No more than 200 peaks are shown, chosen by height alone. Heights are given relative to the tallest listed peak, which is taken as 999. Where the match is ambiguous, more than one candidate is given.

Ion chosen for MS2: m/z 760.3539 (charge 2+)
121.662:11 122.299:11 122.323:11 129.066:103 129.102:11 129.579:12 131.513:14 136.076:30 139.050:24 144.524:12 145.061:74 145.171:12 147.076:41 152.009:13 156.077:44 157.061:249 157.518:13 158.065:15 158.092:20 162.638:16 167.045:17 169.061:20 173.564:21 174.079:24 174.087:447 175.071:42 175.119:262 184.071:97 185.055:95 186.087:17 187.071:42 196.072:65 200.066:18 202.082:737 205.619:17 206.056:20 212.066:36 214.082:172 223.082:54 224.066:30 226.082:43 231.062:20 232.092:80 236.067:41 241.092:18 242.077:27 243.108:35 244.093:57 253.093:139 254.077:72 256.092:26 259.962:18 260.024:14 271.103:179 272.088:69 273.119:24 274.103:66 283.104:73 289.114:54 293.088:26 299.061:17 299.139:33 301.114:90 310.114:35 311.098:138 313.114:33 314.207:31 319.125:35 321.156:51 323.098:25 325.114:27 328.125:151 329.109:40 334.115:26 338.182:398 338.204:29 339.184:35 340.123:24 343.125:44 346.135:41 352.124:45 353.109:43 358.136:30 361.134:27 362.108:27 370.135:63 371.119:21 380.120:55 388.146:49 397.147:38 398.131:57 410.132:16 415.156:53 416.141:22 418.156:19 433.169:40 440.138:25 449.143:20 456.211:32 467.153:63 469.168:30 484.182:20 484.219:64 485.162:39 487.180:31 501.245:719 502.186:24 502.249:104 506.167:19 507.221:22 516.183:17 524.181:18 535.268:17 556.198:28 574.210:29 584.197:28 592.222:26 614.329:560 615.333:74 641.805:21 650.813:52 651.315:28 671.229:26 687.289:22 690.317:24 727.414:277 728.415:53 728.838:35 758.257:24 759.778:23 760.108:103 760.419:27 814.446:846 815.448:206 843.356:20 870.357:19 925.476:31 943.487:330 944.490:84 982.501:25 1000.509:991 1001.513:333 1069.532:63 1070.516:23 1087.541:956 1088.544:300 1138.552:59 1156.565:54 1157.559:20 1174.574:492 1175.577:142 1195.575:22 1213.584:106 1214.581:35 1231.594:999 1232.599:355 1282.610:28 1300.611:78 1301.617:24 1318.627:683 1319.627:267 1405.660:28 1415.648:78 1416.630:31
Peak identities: 175.119 [y1] | 338.182 [y2] | 501.245 [y3] | 614.329 [y4] | 727.414 [y5] | 814.446 [y6] | 943.487 [y7] | 1000.509 [y8] | 1087.541 [y9] | 1174.574 [y10] | 1231.594 [y11] | 1318.627 [y12] | 1405.660 [y13] | 202.082 [b2] | 289.114 [b3] | 346.135 [b4] | 433.169 [b5] | 158.092 [y1-NH3] | 321.156 [y2-NH3] | 484.219 [y3-NH3] | 925.476 [y7-H2O] | 982.501 [y8-H2O] | 1069.532 [y9-H2O] | 1070.516 [y9-NH3] | 535.268 [y9-H2O++] | 1156.565 [y10-H2O] | 1213.584 [y11-H2O] | 1300.611 [y12-H2O] | 650.813 [y12-H2O++] | 184.071 [b2-H2O] | 185.055 [b2-NH3] | 271.103 [b3-H2O] | 272.088 [b3-NH3] | 328.125 [b4-H2O] | 329.109 [b4-NH3] | 415.156 [b5-H2O] | 416.141 [b5-NH3] | 502.186 [b6-H2O] | 174.087 [a2] | 145.061 [internal-SG] | 147.076 [internal-SS-CO] | 157.061 [internal-SS-H2O] | 169.061 [internal-GE-H2O] | 175.071 [internal-SS] | 187.071 [internal-GE] | 214.082 [internal-SSG-H2O] | 232.092 [internal-SSG] | 256.092 [internal-SGE-H2O] | 274.103 [internal-SGE] | 314.207 [internal-SLL] | 319.125 [internal-SSGS] | 361.134 [internal-SSGE] | 136.076 [Imm-Y] | 158.065 [internal-SS-H2O M+1] | 339.184 [y2 M+1] | 502.249 [y3 M+1] | 615.333 [y4 M+1] | 651.315 [y12-H2O++ M+1] | 728.415 [y5 M+1] | 815.448 [y6 M+1] | 944.490 [y7 M+1] | 1001.513 [y8 M+1] | 1088.544 [y9 M+1] | 1157.559 [y10-H2O M+1] | 1175.577 [y10 M+1] | 1214.581 [y11-H2O M+1] | 1232.599 [y11 M+1] | 1301.617 [y12-H2O M+1] | 1319.627 [y12 M+1]
Candidate peptides:
  NSSGSSGESLLYYR - firm
Elemental formula: C64H98N18O25; Calculated mass: 1518.6951 Da; Mass error: -1.2 ppm; Matched intensity: 80%; Bond coverage: 13 of 13; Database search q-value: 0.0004; Observed mass: 1518.693 Da

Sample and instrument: Enzyme used for proteolysis: trypsin. Spectrometer: Orbitrap Fusion.